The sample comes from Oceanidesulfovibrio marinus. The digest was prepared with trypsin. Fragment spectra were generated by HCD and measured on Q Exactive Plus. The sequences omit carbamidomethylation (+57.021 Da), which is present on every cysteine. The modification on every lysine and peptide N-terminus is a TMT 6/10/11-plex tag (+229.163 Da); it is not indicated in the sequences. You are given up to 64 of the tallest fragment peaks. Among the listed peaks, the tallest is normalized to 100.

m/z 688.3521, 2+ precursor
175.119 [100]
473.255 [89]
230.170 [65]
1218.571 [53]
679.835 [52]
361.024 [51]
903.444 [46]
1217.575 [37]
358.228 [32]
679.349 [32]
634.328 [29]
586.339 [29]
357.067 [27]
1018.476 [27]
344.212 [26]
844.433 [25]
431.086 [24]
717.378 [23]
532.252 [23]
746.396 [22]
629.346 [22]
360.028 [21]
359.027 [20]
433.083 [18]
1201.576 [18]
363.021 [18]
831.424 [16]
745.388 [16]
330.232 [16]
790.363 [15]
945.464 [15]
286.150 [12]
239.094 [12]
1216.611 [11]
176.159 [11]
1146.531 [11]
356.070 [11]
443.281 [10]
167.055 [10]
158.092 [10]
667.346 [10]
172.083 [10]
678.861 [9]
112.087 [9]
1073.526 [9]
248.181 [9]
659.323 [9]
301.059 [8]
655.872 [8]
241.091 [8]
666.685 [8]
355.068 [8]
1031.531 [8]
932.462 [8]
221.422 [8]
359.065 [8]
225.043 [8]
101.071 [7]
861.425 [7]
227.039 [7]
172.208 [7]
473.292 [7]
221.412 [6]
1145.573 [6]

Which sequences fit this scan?
QDIMNNQQR
Probability correct: 99%

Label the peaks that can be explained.
101.071: immonium Q, 112.087: immonium R-NH3, 158.092: y1-NH3, 175.119: y1, 230.170: intact tag, 286.150: y2-NH3, 330.232: a1, 358.228: b1, 473.255: b2, 586.339: b3, 659.323: y5, 679.349: parent-H2O^2, 679.835: parent-NH3^2, 717.378: b4, 790.363: y6, 831.424: b5, 903.444: y7, 945.464: b6, 1018.476: y8, 1073.526: b7, 1201.576: b8

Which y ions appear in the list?
y1, y5, y6, y7 and y8.

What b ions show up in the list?
b1, b2, b3, b4, b5, b6, b7 and b8.